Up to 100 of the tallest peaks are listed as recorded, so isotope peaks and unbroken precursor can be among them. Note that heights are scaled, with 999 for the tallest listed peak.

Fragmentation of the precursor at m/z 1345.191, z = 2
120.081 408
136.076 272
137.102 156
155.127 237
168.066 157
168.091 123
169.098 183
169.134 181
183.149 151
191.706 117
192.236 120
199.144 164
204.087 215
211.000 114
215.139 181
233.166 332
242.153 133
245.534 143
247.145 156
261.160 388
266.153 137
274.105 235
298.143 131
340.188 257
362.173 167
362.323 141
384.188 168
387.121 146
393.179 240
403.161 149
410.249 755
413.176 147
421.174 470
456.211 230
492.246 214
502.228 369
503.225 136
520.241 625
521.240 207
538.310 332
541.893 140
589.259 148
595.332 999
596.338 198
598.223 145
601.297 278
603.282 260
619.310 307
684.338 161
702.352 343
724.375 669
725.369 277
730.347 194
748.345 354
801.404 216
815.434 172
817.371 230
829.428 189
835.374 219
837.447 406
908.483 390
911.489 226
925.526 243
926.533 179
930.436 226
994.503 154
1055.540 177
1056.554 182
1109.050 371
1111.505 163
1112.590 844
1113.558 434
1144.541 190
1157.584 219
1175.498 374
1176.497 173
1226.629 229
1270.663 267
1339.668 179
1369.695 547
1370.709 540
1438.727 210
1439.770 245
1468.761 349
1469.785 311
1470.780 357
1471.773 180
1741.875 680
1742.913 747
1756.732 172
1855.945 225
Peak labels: 155.127 (y1), 538.310 (y5), 595.332 (y6), 724.375 (y7), 837.447 (y8), 908.483 (y9), 1112.590 (y11), 1369.695 (y14), 1468.761 (y15), 1741.875 (y18), 274.105 (b3), 421.174 (b4), 520.241 (b5), 619.310 (b6), 748.345 (b7), 835.374 (b8), 403.161 (b4-H2O), 502.228 (b5-H2O), 601.297 (b6-H2O), 730.347 (b7-H2O), 817.371 (b8-H2O), 393.179 (a4), 492.246 (a5), 362.173 (DFV internal), 384.188 (PSQA internal), 120.081 (Imm-F), 521.240 (b5 iso1), 596.338 (y6 iso1), 1370.709 (y14 iso1)
Assignment: SADFVVESIGSEVGSLGFAIEGPSQAK[+8.0142] (0.90)
Theoretical neutral mass: 2688.3374 Da | Explained intensity: 44% | Bonds covered: 16 of 26 | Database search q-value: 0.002 | Protein match: Filamin-B (FLNB, O75369) | Protein's organism: Homo sapiens | Observed mass: 2688.367 Da | Stretches of unproven order: S1-D3, G10-E12, G14-L16, G17-F18, P23-A26

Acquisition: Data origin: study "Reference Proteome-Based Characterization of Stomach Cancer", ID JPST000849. Organism of origin: Homo sapiens. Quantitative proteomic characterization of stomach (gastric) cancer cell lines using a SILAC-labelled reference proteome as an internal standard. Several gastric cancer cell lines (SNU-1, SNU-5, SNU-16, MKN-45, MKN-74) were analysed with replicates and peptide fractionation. Protease: trypsin. How were the spectra acquired? On Q Exactive, using HCD.